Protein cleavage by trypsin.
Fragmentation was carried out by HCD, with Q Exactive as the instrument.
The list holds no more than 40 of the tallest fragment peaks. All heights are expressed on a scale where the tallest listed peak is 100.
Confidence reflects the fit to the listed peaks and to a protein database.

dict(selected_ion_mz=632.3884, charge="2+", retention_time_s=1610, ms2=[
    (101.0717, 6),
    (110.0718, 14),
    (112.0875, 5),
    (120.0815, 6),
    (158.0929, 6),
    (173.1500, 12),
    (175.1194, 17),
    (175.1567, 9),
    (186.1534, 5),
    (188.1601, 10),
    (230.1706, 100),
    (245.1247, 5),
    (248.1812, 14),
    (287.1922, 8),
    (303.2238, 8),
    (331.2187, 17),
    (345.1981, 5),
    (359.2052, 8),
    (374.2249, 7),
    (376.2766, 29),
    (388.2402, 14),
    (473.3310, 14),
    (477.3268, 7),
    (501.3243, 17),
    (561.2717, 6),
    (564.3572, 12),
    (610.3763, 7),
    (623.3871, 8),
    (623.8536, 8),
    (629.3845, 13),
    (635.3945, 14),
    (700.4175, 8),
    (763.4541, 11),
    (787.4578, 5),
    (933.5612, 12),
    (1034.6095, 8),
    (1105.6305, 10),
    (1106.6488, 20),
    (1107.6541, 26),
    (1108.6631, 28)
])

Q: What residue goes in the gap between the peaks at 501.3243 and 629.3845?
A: Between the peaks lies a gap of 128.0602, matching glutamine (Q), for which the residue mass is 128.0586.

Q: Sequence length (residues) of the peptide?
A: 8 residues.

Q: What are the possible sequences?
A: {"(tmt)-TGIQASTK(tmt)": "99%"}

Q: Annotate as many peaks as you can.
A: 230.1706: intact tag | 376.2766: y1 | 331.2187: b1 | 501.3243: b3 | 388.2402: b2 | 473.3310: a3 | 635.3945: y4 | 629.3845: b4 | 933.5612: y7 | 564.3572: y3 | 763.4541: y5 | 303.2238: a1 | 700.4175: b5 | 623.3871: prec-H2O++ | 477.3268: y2 | 101.0717: immonium Q | 787.4578: b6

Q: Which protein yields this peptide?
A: U4/U6 small nuclear ribonucleoprotein Prp3 (PRPF3, A0A669BQI2), residues 392 to 399.

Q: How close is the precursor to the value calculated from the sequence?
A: Using the theoretical m/z of 632.3873, one obtains an error of +1.8 ppm.

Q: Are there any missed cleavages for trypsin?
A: No, none.